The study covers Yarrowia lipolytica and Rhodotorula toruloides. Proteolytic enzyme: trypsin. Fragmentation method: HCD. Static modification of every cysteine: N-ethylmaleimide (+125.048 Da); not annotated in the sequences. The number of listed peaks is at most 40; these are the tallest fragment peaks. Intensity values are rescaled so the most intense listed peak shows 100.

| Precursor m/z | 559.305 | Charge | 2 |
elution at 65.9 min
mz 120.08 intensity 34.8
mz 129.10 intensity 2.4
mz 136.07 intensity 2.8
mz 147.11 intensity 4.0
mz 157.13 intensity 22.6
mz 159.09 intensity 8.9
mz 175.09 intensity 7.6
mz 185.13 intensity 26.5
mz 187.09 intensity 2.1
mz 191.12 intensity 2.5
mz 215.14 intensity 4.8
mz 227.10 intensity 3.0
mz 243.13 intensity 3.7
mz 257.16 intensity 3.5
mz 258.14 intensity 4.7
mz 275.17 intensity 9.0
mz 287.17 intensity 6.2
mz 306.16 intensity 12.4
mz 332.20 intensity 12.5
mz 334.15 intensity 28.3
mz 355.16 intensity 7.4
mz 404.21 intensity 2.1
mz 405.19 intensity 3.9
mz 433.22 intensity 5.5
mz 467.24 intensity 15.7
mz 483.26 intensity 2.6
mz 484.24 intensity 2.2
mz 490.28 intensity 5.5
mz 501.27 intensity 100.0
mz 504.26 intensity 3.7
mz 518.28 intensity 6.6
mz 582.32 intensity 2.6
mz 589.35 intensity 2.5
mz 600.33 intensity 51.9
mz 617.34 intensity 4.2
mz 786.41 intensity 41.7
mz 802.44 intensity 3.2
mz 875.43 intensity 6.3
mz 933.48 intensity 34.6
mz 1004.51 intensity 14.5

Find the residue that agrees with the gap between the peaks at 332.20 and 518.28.
The two peaks differ by 186.08; this matches tryptophan (W), residue mass 186.08.

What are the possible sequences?
LAFWVPEQK 0.99

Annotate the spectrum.
y1 147.11, y2 275.17, y3 404.21, y4 501.27, y5 600.33, y6 786.41, y7 933.48, y7²⁺ 467.24, y8 1004.51, b2 185.13, b3 332.20, b4 518.28, b5 617.34, y1-H2O 129.10, y2-H2O 257.16, y2-NH3 258.14, y4-H2O 483.26, y4-NH3 484.24, y5-H2O 582.32, a2 157.13, a4 490.28, a5 589.35, PE internal 227.10, FW-CO internal 306.16, FW internal 334.15, PEQ internal 355.16, AFW internal 405.19, FWV internal 433.22, AFWV internal 504.26, imm F 120.08, imm W 159.09

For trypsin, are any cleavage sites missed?
Missed cleavages: none.

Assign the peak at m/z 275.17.
It is y2 at m/z 275.17: the last 2 residues (QK), charge 1+.

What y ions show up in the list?
y1, y2, y3, y4, y5, y6, y7 and y8.